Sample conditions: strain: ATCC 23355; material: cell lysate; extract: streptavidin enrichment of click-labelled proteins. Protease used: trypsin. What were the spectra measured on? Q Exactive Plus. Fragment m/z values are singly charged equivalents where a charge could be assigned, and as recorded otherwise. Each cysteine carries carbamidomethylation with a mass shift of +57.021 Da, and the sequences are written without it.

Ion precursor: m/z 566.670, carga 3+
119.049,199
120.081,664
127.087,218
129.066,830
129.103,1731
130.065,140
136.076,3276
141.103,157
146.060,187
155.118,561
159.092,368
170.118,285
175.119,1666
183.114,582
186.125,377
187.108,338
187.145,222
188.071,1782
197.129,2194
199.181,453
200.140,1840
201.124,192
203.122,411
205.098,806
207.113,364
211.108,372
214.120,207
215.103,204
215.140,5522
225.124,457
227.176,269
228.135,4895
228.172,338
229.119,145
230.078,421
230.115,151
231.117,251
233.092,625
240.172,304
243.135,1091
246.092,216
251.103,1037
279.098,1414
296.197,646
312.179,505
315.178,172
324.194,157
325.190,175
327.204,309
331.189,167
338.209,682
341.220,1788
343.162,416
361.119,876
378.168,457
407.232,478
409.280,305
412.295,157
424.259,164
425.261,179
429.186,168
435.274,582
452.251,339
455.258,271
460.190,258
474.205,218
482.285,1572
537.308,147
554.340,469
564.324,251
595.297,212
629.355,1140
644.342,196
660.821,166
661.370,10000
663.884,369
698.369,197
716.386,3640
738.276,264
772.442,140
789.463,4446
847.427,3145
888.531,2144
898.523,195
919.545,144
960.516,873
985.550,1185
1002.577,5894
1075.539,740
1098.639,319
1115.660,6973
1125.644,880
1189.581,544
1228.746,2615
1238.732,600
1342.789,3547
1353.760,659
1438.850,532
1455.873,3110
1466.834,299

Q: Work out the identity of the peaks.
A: y1 = 175.12, y3 = 435.27, y5 = 661.37, y5²⁺ = 331.19, y6 = 789.46, y7 = 888.53, y8 = 1002.58, y9 = 1115.66, y10 = 1228.75, y11 = 1342.79, y12 = 1455.87, b2 = 243.14, y5-NH3 = 644.34, y6-NH3 = 772.44, y8-NH3 = 985.55, y9-NH3 = 1098.64, y12-NH3 = 1438.85, b2-H2O = 225.12, b3-H2O = 338.21, b4-H2O = 452.25, a2 = 215.14, int NV-CO = 186.13, int IL-CO = 199.18, int LN-CO = 200.14, int NV = 214.12, int IL = 227.18, int LN = 228.14, int VK = 228.17, int LNV = 327.20, int ILN = 341.22, imm F = 120.08

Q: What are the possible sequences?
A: EILNILNVKPEFLR, 99%

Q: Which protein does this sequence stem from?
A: Glycosyltransferase family 9 protein (HWQ14_04115, A0A7H8UDS7), residues 175 to 188.

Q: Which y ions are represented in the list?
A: y1, y3, y5, y6, y7, y8, y9, y10, y11 and y12.

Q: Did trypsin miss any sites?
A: None were missed.